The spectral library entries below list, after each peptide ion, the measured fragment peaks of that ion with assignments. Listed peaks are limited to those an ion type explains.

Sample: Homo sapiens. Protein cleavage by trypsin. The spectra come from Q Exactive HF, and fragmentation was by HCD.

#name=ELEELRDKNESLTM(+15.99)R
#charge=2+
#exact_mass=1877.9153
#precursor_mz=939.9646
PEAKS
(175.119 0.043) y1
(559.318 0.019) y5-CH4SO
(623.317 0.015) y5
(657.859 0.041) y11-CH4SO++
(689.857 0.025) y11++
(722.379 0.024) y12-CH4SO++
(754.382 0.012) y12++
(770.401 0.013) b6
(843.443 0.023) y14-CH4SO++
(875.440 0.013) y14++
(885.430 0.036) b7
(907.964 1.000) parent-CH4SO++
(930.502 0.025) y8-CH4SO
(930.958 0.076) parent-H2O++
(931.458 0.113) parent-NH3++
(994.497 0.018) y8
(1045.528 0.012) y9-CH4SO
(1256.611 0.018) b10
//
Match probability: 0.99

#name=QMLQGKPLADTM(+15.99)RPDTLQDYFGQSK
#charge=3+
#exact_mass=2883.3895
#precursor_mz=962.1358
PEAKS
(216.135 0.104) y2-H2O
(232.113 0.404) a2
(234.146 0.447) y2
(242.097 0.204) b2-H2O
(242.151 0.386) int LQ
(260.108 0.596) b2
(282.182 0.102) int PLA
(299.172 0.097) int LQG
(314.184 0.203) int QGK
(344.194 0.135) y3-H2O
(345.177 0.128) y3-NH3
(355.180 0.189) b3-H2O
(356.164 0.277) b3-NH3
(362.206 0.111) y3
(373.192 0.624) b3
(397.211 0.067) int PLAD
(419.227 0.512) y4
(483.242 0.177) b4-H2O
(484.223 0.134) b4-NH3
(501.252 0.131) b4
(541.246 0.214) b5-NH3
(558.270 0.075) b5
(566.294 0.262) y5
(668.359 0.218) b6-H2O
(729.361 0.481) y6
(844.385 0.148) y7
(869.926 0.202) y15-CH4SO++
(901.927 0.173) y15++
(902.426 0.223) y15++ isotope
(940.808 0.150) parent-CH4SO+++
(956.473 0.633) parent-NH3+++
(972.442 0.087) y8
(994.963 0.095) y17++
(1065.543 0.079) b10-NH3
(1068.029 1.000) y19-CH4SO++
(1078.528 0.099) b19++
(1091.523 0.168) y19-NH3++
(1100.029 0.863) y19++
(1151.560 0.091) b20-NH3++
(1160.584 0.291) y21-CH4SO++
(1184.072 0.076) y21-NH3++
(1186.578 0.243) y10
(1192.590 0.276) y21++
(1248.117 0.124) y22-NH3++
(1281.156 0.068) y23-CH4SO++
(1281.663 0.156) y23-CH4SO++ isotope
(1313.153 0.071) y23++
(1313.659 0.128) y23++ isotope
(1398.661 0.178) y12
//
Match probability: 0.99

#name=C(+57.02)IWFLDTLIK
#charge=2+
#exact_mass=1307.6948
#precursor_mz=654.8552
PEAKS
(120.081 0.061) immonium F
(129.102 0.045) y1-H2O
(130.086 0.032) y1-NH3
(133.043 0.106) a1
(147.113 0.089) y1
(159.092 0.123) immonium W
(187.144 0.010) int TL-CO
(215.139 0.032) int TL
(233.164 0.021) int FL-CO
(246.127 1.000) a2
(260.196 0.059) y2
(261.159 0.018) int FL
(274.122 0.168) b2
(300.172 0.014) int IW
(306.160 0.033) int WF-CO
(312.155 0.042) int LDT-H2O
(330.165 0.040) int LDT
(334.155 0.038) int WF
(373.281 0.027) y3
(376.186 0.019) int FLD
(443.251 0.037) int LDTL
(447.238 0.020) int IWF
(460.200 0.039) b3
(474.328 0.057) y4
(477.234 0.033) int FLDT
(509.787 0.011) y8-NH3++
(562.263 0.018) int WFLD
(589.357 0.032) y5
(702.438 0.073) y6
(849.507 0.098) y7
(1017.574 0.012) y8-H2O
(1035.586 0.152) y8
//
Match probability: 0.99